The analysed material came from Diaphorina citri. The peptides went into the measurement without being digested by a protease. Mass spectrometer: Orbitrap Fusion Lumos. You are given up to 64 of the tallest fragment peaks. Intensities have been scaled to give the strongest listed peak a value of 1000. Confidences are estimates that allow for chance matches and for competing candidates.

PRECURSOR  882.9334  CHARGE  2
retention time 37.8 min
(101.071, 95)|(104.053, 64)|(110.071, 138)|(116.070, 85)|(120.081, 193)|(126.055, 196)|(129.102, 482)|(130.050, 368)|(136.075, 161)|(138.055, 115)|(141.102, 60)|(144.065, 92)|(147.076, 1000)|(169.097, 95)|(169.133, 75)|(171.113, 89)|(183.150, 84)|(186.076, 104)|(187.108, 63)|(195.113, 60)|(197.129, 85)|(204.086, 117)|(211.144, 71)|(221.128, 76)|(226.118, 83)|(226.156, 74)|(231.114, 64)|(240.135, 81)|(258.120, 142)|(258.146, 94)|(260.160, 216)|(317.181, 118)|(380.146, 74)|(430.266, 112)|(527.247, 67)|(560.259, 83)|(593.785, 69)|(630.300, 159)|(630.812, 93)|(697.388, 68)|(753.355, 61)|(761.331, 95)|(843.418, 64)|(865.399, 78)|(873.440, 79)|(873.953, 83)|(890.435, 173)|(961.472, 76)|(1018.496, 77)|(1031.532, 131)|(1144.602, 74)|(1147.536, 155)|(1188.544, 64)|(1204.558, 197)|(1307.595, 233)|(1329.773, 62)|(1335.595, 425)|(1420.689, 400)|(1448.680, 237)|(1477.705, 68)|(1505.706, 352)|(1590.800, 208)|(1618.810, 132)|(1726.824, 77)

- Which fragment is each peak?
  147.076 y1, 1335.595 b12, 1420.689 a13, 130.050 y1-NH3, 1505.706 b14, 1448.680 b13, 1307.595 a12, 260.160 y2, 1204.558 b11, 120.081 imm(F), 890.435 b7, 1147.536 b10, 1031.532 y10, 317.181 y3, 430.266 y4, 101.071 imm(Q), 171.113 IG internal, 1018.496 b9, 961.472 b8, 221.128 a2, 1144.602 y11, 1477.705 a14, 231.114 b2-H2O, 104.053 imm(M), 753.355 b14²⁺

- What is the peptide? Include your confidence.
  FTEDQLRAGEGMIGLQ, 99%